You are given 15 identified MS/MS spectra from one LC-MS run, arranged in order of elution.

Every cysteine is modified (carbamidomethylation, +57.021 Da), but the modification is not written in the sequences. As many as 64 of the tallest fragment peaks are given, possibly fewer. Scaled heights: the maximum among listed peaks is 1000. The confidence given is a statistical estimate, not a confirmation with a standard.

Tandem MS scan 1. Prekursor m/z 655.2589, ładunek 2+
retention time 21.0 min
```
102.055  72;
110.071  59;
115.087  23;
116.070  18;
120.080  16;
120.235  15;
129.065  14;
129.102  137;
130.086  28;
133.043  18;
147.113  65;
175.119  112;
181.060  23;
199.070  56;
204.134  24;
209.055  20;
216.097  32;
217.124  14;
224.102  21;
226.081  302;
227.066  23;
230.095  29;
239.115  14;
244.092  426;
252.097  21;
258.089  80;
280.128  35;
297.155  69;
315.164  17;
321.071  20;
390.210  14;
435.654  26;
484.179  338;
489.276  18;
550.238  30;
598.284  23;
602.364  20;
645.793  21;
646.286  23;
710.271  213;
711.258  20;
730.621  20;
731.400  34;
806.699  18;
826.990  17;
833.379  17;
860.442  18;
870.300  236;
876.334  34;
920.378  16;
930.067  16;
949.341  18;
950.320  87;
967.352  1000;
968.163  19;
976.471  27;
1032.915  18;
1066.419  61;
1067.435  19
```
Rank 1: ENVPCCCSQR - 99%
Share of listed intensity explained: 74%
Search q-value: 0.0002
Neutral mass: 1308.503 Da
Order not fixed by the main ion series: E1-N2, S8-Q9
Annotation: 102.055 = a(1), 133.043 = immonium C(cam), 175.119 = y(1), 216.097 = a(2), 226.081 = b(2)-H2O, 227.066 = b(2)-NH3, 230.095 = int. PC-CO, 244.092 = b(2), 258.089 = int. PC, 315.164 = a(3), 390.210 = y(3), 435.654 = y(6)(2+), 484.179 = y(7)(2+), 550.238 = y(4), 710.271 = y(5), 870.300 = y(6), 949.341 = y(7)-H2O, 950.320 = y(7)-NH3, 967.352 = y(7), 1066.419 = y(8)

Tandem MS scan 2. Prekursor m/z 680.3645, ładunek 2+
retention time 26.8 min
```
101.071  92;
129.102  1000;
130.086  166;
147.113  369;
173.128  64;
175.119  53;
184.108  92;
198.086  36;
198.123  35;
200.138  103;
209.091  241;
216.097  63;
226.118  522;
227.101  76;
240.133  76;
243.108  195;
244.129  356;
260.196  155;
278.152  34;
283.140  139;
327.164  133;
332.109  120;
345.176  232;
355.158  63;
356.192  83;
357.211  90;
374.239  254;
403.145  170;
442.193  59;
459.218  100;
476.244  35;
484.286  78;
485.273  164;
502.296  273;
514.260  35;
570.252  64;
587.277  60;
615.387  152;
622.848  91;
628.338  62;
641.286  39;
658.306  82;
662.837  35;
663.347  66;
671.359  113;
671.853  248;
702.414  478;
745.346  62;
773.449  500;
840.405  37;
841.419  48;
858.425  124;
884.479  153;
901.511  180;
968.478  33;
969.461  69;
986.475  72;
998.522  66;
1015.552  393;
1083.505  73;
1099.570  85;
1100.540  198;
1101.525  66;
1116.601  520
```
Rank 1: DKTNQASIQNIK - 99%
Share of listed intensity explained: 83%
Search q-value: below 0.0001
Neutral mass: 1358.714 Da
Order not fixed by the main ion series: none
Annotation: 101.071 = immonium Q, 129.102 = y(1)-H2O, 130.086 = y(1)-NH3, 147.113 = y(1), 198.086 = int. TN-H2O, 216.097 = int. TN, 226.118 = b(2)-H2O, 227.101 = b(2)-NH3, 243.108 = int. NQ, 244.129 = b(2), 260.196 = y(2), 327.164 = b(3)-H2O, 345.176 = b(3), 356.192 = int. IQN, 357.211 = y(3)-NH3, 374.239 = y(3), 442.193 = b(4)-NH3, 459.218 = b(4), 484.286 = y(4)-H2O, 485.273 = y(4)-NH3, 502.296 = y(4), 570.252 = b(5)-NH3, 587.277 = b(5), 615.387 = y(5), 622.848 = y(11)(2+), 641.286 = b(6)-NH3, 658.306 = b(6), 671.359 = parent-H2O(2+), 671.853 = parent-NH3(2+), 702.414 = y(6), 745.346 = b(7), 773.449 = y(7), 858.425 = b(8), 884.479 = y(8)-NH3, 901.511 = y(8), 968.478 = b(9)-H2O, 969.461 = b(9)-NH3, 998.522 = y(9)-NH3, 1015.552 = y(9), 1083.505 = b(10)-NH3, 1099.570 = y(10)-NH3, 1100.540 = b(10), 1116.601 = y(10)

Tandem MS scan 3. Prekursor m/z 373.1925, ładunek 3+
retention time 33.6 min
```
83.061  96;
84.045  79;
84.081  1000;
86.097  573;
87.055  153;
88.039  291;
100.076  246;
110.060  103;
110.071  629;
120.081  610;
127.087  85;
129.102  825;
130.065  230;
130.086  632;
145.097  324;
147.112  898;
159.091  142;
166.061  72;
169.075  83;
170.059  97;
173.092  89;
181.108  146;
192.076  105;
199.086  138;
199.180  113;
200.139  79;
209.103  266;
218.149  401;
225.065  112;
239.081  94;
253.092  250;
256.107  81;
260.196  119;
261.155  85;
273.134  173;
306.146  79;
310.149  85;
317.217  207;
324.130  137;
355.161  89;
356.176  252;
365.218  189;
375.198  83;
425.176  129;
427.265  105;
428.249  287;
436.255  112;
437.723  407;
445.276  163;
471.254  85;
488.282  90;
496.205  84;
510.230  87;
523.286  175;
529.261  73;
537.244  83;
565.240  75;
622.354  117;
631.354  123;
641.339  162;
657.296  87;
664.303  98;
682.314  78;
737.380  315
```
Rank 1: ATAHDVSAFAK - 99%
Share of listed intensity explained: 57%
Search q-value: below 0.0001
Neutral mass: 1116.556 Da
Order not fixed by the main ion series: A1-T2
Annotation: 84.081 = immonium K-NH3, 88.039 = immonium D, 110.071 = immonium H, 120.081 = immonium F, 129.102 = y(1)-H2O, 130.086 = y(1)-NH3, 145.097 = a(2), 147.112 = y(1), 173.092 = b(2), 200.139 = y(2)-H2O, 218.149 = y(2), 306.146 = int. SAF, 310.149 = int. TAH, 324.130 = int. AHD, 365.218 = y(3), 425.176 = int. TAHD, 436.255 = y(4), 437.723 = y(8)(2+), 523.286 = y(5), 622.354 = y(6), 664.303 = b(7)-H2O, 682.314 = b(7), 737.380 = y(7)

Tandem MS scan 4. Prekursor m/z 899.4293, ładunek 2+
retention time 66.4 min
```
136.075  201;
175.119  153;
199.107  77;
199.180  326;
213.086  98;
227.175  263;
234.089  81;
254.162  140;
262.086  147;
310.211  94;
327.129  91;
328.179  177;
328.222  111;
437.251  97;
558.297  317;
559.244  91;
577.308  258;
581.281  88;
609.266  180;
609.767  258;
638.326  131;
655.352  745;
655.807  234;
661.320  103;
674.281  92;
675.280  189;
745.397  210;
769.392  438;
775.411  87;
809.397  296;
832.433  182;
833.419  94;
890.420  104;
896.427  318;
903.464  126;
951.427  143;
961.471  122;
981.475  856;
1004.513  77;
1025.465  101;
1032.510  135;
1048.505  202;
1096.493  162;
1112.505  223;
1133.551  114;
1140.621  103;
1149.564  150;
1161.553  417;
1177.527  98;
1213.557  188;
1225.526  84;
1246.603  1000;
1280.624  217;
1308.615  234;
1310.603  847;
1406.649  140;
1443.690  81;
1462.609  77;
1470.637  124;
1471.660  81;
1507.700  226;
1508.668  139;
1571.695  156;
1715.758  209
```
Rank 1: IITCPTSESPQM[Oxidation]YVR - 99%
Share of listed intensity explained: 42%
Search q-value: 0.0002
Neutral mass: 1796.844 Da
Order not fixed by the main ion series: P10-M12, Y13-V14
Annotation: 136.075 = immonium Y, 175.119 = y(1), 199.180 = a(2), 227.175 = b(2), 310.211 = b(3)-H2O, 328.222 = b(3), 437.251 = y(3), 655.807 = y(11)(2+), 745.397 = y(6)-CH4SO, 809.397 = y(6), 832.433 = y(7)-CH4SO, 890.420 = parent-H2O(2+), 896.427 = y(7), 961.471 = y(8)-CH4SO, 1025.465 = y(8), 1048.505 = y(9)-CH4SO, 1112.505 = y(9), 1213.557 = y(10), 1246.603 = y(11)-CH4SO, 1310.603 = y(11), 1470.637 = y(12), 1571.695 = y(13)

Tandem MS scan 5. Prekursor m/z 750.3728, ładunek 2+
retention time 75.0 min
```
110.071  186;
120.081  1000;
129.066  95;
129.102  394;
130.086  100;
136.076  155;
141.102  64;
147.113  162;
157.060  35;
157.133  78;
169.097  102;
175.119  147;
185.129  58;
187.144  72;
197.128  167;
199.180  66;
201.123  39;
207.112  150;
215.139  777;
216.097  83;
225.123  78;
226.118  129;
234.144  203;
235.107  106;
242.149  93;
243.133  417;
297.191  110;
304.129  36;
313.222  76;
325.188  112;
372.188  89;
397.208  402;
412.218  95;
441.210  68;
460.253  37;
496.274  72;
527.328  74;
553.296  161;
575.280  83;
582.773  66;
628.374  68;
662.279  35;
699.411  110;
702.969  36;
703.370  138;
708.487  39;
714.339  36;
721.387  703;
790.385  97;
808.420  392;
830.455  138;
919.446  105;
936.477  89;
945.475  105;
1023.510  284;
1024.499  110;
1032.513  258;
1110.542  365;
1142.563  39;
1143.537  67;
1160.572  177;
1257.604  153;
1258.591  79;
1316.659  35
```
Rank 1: ELFSSQSPAGVYSK - 99%
Share of listed intensity explained: 71%
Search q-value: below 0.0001
Neutral mass: 1498.731 Da
Order not fixed by the main ion series: E1-L2, P8-A9
Annotation: 120.081 = immonium F, 129.066 = int. AG, 129.102 = y(1)-H2O, 130.086 = y(1)-NH3, 136.076 = immonium Y, 141.102 = int. PA-CO, 147.113 = y(1), 169.097 = int. PA, 207.112 = int. FS-CO, 215.139 = a(2), 216.097 = int. SQ, 225.123 = b(2)-H2O, 226.118 = int. PAG, 234.144 = y(2), 235.107 = int. FS, 243.133 = b(2), 325.188 = int. PAGV, 372.188 = b(3)-H2O, 397.208 = y(3), 496.274 = y(4), 553.296 = y(5), 575.280 = int. PAGVYS, 703.370 = y(7)-H2O, 721.387 = y(7), 808.420 = y(8), 919.446 = y(9)-NH3, 936.477 = y(9), 1023.510 = y(10), 1110.542 = y(11), 1257.604 = y(12)

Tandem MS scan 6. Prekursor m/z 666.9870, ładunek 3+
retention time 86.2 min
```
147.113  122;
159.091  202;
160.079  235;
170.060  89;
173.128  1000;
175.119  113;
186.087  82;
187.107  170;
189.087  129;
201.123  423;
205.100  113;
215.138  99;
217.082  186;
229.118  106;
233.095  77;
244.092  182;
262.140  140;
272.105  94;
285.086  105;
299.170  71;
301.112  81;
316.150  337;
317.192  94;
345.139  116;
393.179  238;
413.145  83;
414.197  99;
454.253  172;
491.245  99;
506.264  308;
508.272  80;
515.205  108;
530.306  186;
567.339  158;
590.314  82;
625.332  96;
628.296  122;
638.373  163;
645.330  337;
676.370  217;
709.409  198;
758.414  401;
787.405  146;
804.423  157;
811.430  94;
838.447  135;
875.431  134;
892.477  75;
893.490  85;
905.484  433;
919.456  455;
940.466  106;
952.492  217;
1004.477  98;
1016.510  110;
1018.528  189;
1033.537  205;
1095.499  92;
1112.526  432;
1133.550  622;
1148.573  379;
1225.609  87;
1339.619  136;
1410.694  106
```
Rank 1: MTGADIANICNEAALHAAR - 99%
Share of listed intensity explained: 20%
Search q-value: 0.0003
Neutral mass: 1997.939 Da
Order not fixed by the main ion series: M1-T2, G3-I6, A7-N8
Annotation: 175.119 = y(1), 205.100 = a(2), 233.095 = b(2), 272.105 = b(3)-H2O, 317.192 = y(3), 454.253 = y(4), 567.339 = y(5), 638.373 = y(6), 709.409 = y(7), 838.447 = y(8), 875.431 = y(17)-NH3(2+), 952.492 = y(9), 1095.499 = y(10)-NH3, 1112.526 = y(10), 1225.609 = y(11), 1410.694 = y(13)

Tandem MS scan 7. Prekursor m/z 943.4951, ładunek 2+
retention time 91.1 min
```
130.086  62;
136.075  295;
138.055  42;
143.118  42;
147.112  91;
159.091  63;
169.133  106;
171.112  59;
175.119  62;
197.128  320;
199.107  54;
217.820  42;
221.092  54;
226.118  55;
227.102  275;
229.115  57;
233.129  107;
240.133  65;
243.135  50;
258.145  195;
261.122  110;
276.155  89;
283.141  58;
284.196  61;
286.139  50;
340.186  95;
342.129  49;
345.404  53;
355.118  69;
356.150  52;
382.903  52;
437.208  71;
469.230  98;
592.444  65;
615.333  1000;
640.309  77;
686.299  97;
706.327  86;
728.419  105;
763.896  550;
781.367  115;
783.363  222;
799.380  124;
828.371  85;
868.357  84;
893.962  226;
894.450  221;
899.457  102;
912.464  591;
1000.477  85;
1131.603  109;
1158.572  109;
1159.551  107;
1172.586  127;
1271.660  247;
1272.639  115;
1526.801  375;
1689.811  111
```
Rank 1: VPYPEDSEKLIPEIEK - 90%
Share of listed intensity explained: 58%
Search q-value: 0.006
Neutral mass: 1884.976 Da
Order not fixed by the main ion series: P4-L10, P12-I14
Annotation: 130.086 = y(1)-NH3, 136.075 = immonium Y, 147.112 = y(1), 169.133 = a(2), 197.128 = b(2), 199.107 = int. PE-CO, 227.102 = int. PE, 233.129 = int. PY-CO, 243.135 = int. EI, 258.145 = y(2)-H2O, 261.122 = int. PY, 276.155 = y(2), 340.186 = int. IPE, 342.129 = int. PED, 469.230 = int. PEIE, 615.333 = y(5), 686.299 = int. PEDSEK, 728.419 = y(6), 763.896 = y(13)(2+), 893.962 = y(15)(2+), 1158.572 = b(10), 1271.660 = b(11), 1526.801 = y(13)

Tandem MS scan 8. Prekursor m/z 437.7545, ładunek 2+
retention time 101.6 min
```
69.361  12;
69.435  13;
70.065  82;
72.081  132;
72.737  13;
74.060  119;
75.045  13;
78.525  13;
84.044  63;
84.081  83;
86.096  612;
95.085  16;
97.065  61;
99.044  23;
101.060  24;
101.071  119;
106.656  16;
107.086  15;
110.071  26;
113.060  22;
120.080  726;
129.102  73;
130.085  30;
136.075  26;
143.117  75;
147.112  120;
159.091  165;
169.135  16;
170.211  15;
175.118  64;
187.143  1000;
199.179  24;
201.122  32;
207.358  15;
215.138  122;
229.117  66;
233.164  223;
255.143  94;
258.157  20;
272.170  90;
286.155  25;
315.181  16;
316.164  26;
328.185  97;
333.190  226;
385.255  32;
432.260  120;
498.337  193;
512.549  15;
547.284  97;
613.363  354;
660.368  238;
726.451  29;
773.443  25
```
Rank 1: TLLDVWK - 99%
Share of listed intensity explained: 57%
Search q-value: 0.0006
Neutral mass: 873.494 Da
Order not fixed by the main ion series: T1-L2
Annotation: 72.081 = immonium V, 74.060 = a(1), 84.081 = immonium K-NH3, 86.096 = immonium L/I, 129.102 = y(1)-H2O, 130.085 = y(1)-NH3, 147.112 = y(1), 159.091 = immonium W, 187.143 = a(2), 201.122 = int. LD-CO, 215.138 = b(2), 229.117 = int. LD, 258.157 = int. VW-CO, 286.155 = int. VW, 315.181 = y(2)-H2O, 316.164 = y(2)-NH3, 328.185 = int. LDV, 333.190 = y(2), 432.260 = y(3), 547.284 = y(4), 660.368 = y(5)

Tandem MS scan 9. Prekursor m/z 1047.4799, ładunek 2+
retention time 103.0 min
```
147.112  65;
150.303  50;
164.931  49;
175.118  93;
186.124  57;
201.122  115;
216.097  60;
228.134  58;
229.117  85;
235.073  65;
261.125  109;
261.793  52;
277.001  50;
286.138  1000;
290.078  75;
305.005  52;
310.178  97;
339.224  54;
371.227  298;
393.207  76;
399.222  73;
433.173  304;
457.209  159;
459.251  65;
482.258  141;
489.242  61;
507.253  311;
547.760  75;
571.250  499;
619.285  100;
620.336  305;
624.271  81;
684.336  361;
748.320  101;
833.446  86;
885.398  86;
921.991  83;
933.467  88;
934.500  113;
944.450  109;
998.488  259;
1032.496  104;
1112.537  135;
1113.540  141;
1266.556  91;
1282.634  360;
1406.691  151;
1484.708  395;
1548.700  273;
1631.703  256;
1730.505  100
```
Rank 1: IGDIM[Oxidation]SDSFNTNVLNM[Oxidation]YK - 99%
Share of listed intensity explained: 63%
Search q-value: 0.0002
Neutral mass: 2092.945 Da
Order not fixed by the main ion series: I1-D3, S6-D7, S8-F9, T11-V13
Annotation: 147.112 = y(1), 286.138 = b(3), 310.178 = y(2), 371.227 = a(4), 399.222 = b(4), 433.173 = int. GDIM[Oxidation], 457.209 = y(3), 482.258 = b(5)-CH4SO, 507.253 = y(4)-CH4SO, 571.250 = y(4), 620.336 = y(5)-CH4SO, 684.336 = y(5), 748.320 = b(7), 833.446 = y(7)-CH4SO, 934.500 = y(8)-CH4SO, 998.488 = y(8), 1112.537 = y(9), 1113.540 = y(9) M+1, 1282.634 = y(11)-CH4SO, 1548.700 = y(13)

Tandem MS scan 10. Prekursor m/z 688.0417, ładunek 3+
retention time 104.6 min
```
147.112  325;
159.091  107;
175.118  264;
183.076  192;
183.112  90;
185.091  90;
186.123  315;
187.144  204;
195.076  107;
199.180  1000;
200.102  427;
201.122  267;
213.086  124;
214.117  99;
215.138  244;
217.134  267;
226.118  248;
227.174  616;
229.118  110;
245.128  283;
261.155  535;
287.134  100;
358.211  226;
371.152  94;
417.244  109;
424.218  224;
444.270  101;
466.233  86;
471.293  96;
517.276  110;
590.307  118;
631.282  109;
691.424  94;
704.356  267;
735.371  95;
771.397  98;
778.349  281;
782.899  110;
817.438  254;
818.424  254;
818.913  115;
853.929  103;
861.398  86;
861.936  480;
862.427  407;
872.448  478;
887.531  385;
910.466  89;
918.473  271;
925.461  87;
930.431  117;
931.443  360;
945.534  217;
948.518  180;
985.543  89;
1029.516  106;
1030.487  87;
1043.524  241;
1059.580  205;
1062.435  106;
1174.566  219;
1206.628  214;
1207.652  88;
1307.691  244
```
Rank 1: ILISAQETFNKLNSELNK - 99%
Share of listed intensity explained: 39%
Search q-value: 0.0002
Neutral mass: 2061.103 Da
Order not fixed by the main ion series: Q6-E7, S14-L16
Annotation: 147.112 = y(1), 199.180 = a(2), 227.174 = b(2), 261.155 = y(2), 287.134 = int. SAQ, 590.307 = y(5), 704.356 = y(6), 782.899 = y(13)(2+), 817.438 = y(7), 818.424 = y(14)(2+), 861.936 = y(15)(2+), 918.473 = y(16)(2+), 945.534 = y(8), 985.543 = b(9)-H2O, 1059.580 = y(9), 1206.628 = y(10), 1307.691 = y(11)

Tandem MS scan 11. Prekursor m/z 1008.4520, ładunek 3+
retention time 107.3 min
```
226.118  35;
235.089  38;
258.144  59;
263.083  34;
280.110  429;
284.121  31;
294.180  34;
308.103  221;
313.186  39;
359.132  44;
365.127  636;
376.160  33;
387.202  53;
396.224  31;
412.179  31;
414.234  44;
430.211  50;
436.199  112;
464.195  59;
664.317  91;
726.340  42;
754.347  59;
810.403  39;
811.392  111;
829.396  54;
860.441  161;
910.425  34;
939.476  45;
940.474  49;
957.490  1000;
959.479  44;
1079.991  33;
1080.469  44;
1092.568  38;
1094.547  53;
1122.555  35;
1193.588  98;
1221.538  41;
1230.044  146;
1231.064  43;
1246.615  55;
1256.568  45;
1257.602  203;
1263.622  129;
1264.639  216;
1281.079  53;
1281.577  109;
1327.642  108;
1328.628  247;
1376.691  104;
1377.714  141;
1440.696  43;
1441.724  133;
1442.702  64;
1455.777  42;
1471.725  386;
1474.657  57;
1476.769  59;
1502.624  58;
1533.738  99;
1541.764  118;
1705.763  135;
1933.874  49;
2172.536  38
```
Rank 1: CFGVTPADQDNIGDFEYHPPQGFHFK - 90%
Share of listed intensity explained: 53%
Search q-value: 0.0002
Neutral mass: 3022.334 Da
Order not fixed by the main ion series: C1-F2, P6-I12, G13-D14, F15-E16, P20-H24, F25-K26
Annotation: 226.118 = int. PQ, 258.144 = int. GVT, 280.110 = a(2), 284.121 = int. PAD, 294.180 = y(2), 308.103 = b(2), 365.127 = b(3), 412.179 = int. PADQ, 436.199 = a(4), 464.195 = b(4), 664.317 = int. PPQGFH, 860.441 = y(7), 940.474 = y(8)-NH3, 957.490 = y(8), 1079.991 = y(18)-NH3(2+), 1094.547 = y(9), 1221.538 = y(21)-NH3(2+), 1230.044 = y(21)(2+), 1257.602 = y(10), 1533.738 = y(12), 1705.763 = y(14)

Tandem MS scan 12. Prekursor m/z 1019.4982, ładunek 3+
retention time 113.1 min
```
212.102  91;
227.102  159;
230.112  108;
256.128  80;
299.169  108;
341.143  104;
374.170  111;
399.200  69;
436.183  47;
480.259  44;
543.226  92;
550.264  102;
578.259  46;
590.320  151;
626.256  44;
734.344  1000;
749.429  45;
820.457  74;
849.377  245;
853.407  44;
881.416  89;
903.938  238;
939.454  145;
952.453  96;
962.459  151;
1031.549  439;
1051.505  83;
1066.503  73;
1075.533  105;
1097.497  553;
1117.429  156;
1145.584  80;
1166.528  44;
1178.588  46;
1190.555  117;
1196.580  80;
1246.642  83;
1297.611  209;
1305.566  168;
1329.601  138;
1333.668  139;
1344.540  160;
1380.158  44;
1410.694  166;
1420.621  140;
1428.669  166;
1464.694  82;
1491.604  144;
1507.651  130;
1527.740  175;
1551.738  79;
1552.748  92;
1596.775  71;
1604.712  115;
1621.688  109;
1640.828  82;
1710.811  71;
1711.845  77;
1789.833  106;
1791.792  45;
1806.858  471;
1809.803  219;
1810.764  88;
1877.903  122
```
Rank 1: AINPEFGFFGVAPGTSMSTNPNAMETIKK - 90%
Share of listed intensity explained: 30%
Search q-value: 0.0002
Neutral mass: 3055.473 Da
Order not fixed by the main ion series: A1-N3, P4-V11, P13-T15, P21-N22, M24-K29
Annotation: 256.128 = int. PGT, 299.169 = b(3), 341.143 = int. NPE, 374.170 = int. PEF, 578.259 = int. PEFGF, 749.429 = y(6), 820.457 = y(7), 903.938 = y(17)(2+), 939.454 = y(18)(2+), 1031.549 = y(9), 1145.584 = y(10), 1246.642 = y(11), 1333.668 = y(12), 1464.694 = y(13), 1551.738 = y(14), 1552.748 = y(14) M+1, 1789.833 = y(17)-NH3, 1806.858 = y(17), 1877.903 = y(18)

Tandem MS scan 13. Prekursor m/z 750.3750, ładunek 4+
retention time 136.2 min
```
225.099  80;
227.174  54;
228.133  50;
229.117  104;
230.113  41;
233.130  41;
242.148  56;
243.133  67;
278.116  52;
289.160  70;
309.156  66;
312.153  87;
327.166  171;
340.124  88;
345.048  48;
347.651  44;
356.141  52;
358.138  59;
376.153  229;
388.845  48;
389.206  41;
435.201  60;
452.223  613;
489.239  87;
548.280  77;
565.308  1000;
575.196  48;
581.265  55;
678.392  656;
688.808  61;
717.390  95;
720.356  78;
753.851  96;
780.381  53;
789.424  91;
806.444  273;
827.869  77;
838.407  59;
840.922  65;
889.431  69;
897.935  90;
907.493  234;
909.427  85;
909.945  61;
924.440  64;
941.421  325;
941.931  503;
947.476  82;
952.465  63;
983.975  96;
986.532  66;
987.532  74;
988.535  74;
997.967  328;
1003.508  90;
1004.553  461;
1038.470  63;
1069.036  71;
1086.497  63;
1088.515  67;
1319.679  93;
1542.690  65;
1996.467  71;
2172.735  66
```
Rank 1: DLM[Oxidation]LMSHLQDTIQHSDIPTQILYNR - 99%
Share of listed intensity explained: 75%
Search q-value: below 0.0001
Neutral mass: 2997.471 Da
Order not fixed by the main ion series: D1-L2, M5-H14, S15-D16, N24-R25
Annotation: 225.099 = int. SH, 227.174 = int. IL, 229.117 = b(2), 230.113 = int. TQ, 242.148 = int. LQ, 289.160 = y(2), 309.156 = int. PTQ-H2O, 312.153 = b(3)-CH4SO, 327.166 = int. PTQ, 340.124 = int. HSD, 358.138 = b(3)-H2O, 376.153 = b(3), 435.201 = y(3)-NH3, 452.223 = y(3), 489.239 = b(4), 548.280 = y(4)-NH3, 565.308 = y(4), 678.392 = y(5), 720.356 = y(12)-NH3(2+), 789.424 = y(6)-NH3, 806.444 = y(6), 907.493 = y(7), 941.421 = b(16)(2+), 941.931 = b(16)(2+) M+1, 986.532 = y(8)-H2O, 987.532 = y(8)-NH3, 988.535 = y(8)-NH3 M+1, 997.967 = b(17)(2+), 1004.553 = y(8), 1069.036 = y(18)-H2O(2+), 1088.515 = b(19)-NH3(2+), 1319.679 = y(11)

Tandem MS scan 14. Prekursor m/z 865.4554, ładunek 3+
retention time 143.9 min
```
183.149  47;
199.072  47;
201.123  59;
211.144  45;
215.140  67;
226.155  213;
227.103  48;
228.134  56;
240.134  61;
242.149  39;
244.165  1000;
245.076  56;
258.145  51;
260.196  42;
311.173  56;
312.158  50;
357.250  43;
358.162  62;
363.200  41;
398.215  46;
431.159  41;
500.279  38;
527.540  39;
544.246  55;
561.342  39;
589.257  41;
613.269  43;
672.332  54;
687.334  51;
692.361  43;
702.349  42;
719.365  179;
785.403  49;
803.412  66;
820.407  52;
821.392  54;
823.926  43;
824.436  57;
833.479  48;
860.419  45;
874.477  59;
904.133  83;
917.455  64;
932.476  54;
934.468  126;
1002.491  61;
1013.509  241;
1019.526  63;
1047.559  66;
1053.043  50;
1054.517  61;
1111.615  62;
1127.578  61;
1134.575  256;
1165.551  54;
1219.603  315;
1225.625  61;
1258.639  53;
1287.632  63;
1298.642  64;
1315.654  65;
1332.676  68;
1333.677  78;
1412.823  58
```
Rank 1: KESFNLTNLGDLKWDELFSIPK - 99%
Share of listed intensity explained: 59%
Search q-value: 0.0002
Neutral mass: 2593.344 Da
Order not fixed by the main ion series: K1-E2, S3-L6, G10-D11, E16-L17, F18-S19, P21-K22
Annotation: 183.149 = int. IP-CO, 201.123 = int. SI, 211.144 = int. IP, 215.140 = int. LT, 226.155 = y(2)-H2O, 228.134 = int. NL, 240.134 = b(2)-H2O, 244.165 = y(2), 245.076 = int. DE, 258.145 = b(2), 357.250 = y(3), 358.162 = int. DEL, 589.257 = b(5)-NH3, 702.349 = b(6)-NH3, 719.365 = b(6), 820.407 = b(7), 823.926 = b(14)(2+), 833.479 = y(7), 934.468 = b(8), 1002.491 = b(17)(2+), 1047.559 = b(9), 1134.575 = y(9), 1219.603 = b(11), 1315.654 = b(12)-NH3, 1332.676 = b(12), 1333.677 = b(12) M+1

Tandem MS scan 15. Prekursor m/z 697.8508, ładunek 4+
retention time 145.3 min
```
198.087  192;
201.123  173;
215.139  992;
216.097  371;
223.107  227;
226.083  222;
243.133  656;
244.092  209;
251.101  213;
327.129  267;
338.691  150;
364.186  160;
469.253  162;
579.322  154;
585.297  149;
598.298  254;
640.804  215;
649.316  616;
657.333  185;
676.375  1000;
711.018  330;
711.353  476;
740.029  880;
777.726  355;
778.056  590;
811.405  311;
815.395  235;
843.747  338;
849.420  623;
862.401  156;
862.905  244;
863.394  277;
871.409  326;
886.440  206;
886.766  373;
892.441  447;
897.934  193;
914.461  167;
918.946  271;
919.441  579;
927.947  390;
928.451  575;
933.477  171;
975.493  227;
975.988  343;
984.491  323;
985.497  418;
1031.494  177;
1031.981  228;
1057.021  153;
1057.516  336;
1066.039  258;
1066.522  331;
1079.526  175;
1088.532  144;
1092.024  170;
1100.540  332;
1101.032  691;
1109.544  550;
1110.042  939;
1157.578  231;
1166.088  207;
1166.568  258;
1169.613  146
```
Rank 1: IENTLSYIISELDEREREEFFR - 99%
Share of listed intensity explained: 72%
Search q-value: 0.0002
Neutral mass: 2787.374 Da
Order not fixed by the main ion series: S10-D13, E14-E18, F20-R22
Annotation: 198.087 = int. NT-H2O, 201.123 = int. LS, 215.139 = a(2), 216.097 = int. NT, 223.107 = int. SY-CO, 226.083 = int. EN-H2O, 243.133 = b(2), 244.092 = int. EN, 251.101 = int. SY, 364.186 = int. LSY, 469.253 = y(3), 598.298 = y(4), 640.804 = y(9)-NH3(2+), 649.316 = y(9)(2+), 711.018 = y(16)(3+), 711.353 = y(16)(3+) M+1, 740.029 = y(17)(3+), 777.726 = y(18)(3+), 778.056 = y(18)(3+) M+1, 811.405 = y(19)(3+), 849.420 = y(20)(3+), 862.401 = y(13)-H2O(2+), 862.905 = y(13)-NH3(2+), 871.409 = y(13)(2+), 892.441 = y(21)(3+), 918.946 = y(14)-H2O(2+), 919.441 = y(14)-NH3(2+), 927.947 = y(14)(2+), 928.451 = y(14)(2+) M+1, 975.493 = y(15)-H2O(2+), 975.988 = y(15)-NH3(2+), 984.491 = y(15)(2+), 1057.021 = y(16)-H2O(2+), 1057.516 = y(16)-NH3(2+), 1100.540 = y(17)-H2O(2+), 1101.032 = y(17)-NH3(2+), 1109.544 = y(17)(2+), 1110.042 = y(17)(2+) M+1, 1157.578 = y(18)-NH3(2+), 1166.088 = y(18)(2+)
Probably mixed in: LLAIAVGTDFTFK (2+, m/z 698.40): 815.395 = y(7), 914.461 = y(8), 985.497 = y(9), 1169.613 = y(11)

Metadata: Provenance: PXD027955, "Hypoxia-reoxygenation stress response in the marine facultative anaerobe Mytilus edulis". This sample is of Mytilus edulis origin. Sample details: material: digestive gland mitochondria; extract: phosphoprotein enrichment; treatment: hypoxia-reoxygenation (10 min anoxia, 15 min reoxygenation). Digestion was done with trypsin. Spectra were acquired on Q Exactive.